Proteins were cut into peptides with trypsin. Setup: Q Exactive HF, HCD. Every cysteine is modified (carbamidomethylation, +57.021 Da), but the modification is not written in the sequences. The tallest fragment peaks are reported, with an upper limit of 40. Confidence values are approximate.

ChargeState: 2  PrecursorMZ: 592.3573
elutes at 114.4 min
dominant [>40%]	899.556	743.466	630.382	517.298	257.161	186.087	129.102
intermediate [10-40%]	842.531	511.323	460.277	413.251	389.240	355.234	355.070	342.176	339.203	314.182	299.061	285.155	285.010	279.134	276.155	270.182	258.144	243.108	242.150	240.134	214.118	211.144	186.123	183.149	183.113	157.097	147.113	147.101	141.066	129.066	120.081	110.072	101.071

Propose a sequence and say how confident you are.
AGGVGVLLGALEK - confident

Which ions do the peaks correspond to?
147.113  y1+
276.155  y2+
389.240  y3+
460.277  y4+
517.298  y5+
630.382  y6+
743.466  y7+
842.531  y8+
899.556  y9+
129.066  b2+
186.087  b3+
285.155  b4+
342.176  b5+
129.102  y1-H2O+
258.144  y2-H2O+
101.071  a2+
257.161  a4+
314.182  a5+
157.097  int GV
214.118  int GGV
242.150  int LGA
270.182  int GVL
355.234  int LLGA

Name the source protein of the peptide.
Cilia- and flagella-associated protein 69 ARM repeats domain-containing protein (CHLRE_03g168200v5, A0A2K3DWV9), residues 776 to 788.